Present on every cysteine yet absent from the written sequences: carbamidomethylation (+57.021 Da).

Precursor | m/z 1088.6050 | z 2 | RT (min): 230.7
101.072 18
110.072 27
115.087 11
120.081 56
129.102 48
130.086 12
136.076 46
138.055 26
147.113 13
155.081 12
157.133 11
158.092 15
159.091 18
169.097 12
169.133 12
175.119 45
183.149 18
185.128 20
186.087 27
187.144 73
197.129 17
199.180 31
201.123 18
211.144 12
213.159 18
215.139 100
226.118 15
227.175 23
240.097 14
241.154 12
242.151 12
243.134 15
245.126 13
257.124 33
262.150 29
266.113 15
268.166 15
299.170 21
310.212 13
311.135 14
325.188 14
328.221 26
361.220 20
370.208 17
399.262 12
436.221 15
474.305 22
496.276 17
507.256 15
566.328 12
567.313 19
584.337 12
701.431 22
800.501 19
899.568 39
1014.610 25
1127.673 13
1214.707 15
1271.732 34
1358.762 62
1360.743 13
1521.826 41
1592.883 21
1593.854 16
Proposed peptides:
  TLLANAAYSGSLDVVNLLVSR (prob. 99%)
Modified residues: none
Elemental formula: C96H162N26O31
Theoretical neutral mass: 2175.1899 Da
Error: +2.5 ppm
Backbone bonds with an ion: 17 of 20
Protein match: Ankyrin repeat domain-containing protein 50 (ANKRD50, Q9ULJ7)
Position in protein: 547-567
Taxon: Homo sapiens
Precursor neutral mass: 2175.195 Da
Annotation:
136.076 → imm. Y
157.133 → internal LA-CO
158.092 → y1-NH3
175.119 → y1
185.128 → internal LA
186.087 → internal AN
187.144 → a2
197.129 → b2-H2O
199.180 → internal LL-CO
201.123 → internal SL
213.159 → internal LV
215.139 → b2
227.175 → internal LL
245.126 → y2-NH3
257.124 → internal ANA
262.150 → y2
299.170 → internal LAN
310.212 → b3-H2O
328.221 → b3
361.220 → y3
370.208 → internal LANA
399.262 → b4
474.305 → y4
496.276 → b5-NH3
566.328 → b6-H2O
567.313 → b6-NH3
584.337 → b6
701.431 → y6
800.501 → y7
899.568 → y8
1014.610 → y9
1127.673 → y10
1214.707 → y11
1271.732 → y12
1358.762 → y13
1521.826 → y14
1592.883 → y15

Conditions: Origin (species): Homo sapiens. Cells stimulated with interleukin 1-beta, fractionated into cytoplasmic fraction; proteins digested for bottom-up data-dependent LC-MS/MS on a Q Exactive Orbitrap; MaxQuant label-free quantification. The sample: strain: HUVEC (primary human umbilical vein endothelial cells); material: endothelial cells; treatment: interleukin 1-beta; extract: cytoplasmic fraction; method: Q Exactive, data-dependent acquisition, label-free. Proteins were cut into peptides with trypsin. Fragmented using HCD.